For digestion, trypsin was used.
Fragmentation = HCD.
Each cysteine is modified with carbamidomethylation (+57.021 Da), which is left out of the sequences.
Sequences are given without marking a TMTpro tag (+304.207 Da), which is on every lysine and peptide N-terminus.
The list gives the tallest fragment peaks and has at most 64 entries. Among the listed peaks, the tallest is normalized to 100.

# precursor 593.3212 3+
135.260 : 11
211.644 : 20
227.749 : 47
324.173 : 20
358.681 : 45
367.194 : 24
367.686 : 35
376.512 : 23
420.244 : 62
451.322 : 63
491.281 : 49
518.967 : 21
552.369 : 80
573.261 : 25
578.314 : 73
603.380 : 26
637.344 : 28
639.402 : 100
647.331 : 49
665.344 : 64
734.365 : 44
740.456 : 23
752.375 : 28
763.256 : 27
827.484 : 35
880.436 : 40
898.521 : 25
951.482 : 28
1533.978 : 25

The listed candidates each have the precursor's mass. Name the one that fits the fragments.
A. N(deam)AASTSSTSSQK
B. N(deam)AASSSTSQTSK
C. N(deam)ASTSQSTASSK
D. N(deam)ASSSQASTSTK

Which one? D, N(deam)ASSSQASTSTK. Ion types: b and y; matched: 3 for A, 4 for B, 4 for C and 13 for D.

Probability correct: 0.99
Annotation:
- 420.244: b1
- 451.322: y1
- 491.281: b2
- 552.369: y2
- 578.314: b3
- 639.402: y3
- 647.331: b4-18
- 665.344: b4
- 734.365: b5-18
- 740.456: y4
- 752.375: b5
- 827.484: y5
- 880.436: b6
- 898.521: y6
- 951.482: b7